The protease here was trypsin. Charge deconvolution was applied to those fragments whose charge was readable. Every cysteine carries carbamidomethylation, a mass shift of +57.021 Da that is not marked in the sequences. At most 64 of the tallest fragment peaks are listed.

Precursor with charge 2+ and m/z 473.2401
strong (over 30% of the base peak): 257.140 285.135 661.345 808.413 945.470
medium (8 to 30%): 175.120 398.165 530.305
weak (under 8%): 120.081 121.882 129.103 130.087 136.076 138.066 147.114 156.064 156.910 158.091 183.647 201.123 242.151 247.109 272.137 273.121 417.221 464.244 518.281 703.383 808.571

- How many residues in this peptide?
  Peptide length = 7 residues.

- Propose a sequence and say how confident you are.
  HFMLQNR
Reliability: 0.99

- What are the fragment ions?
  175.12,y1
417.22,y3
530.31,y4
661.35,y5
808.41,y6
285.14,b2
158.09,y1-NH3
272.14,y2-NH3
398.17,b3-H2O
257.14,a2
945.47,precursor
242.15,LQ internal
120.08,immonium F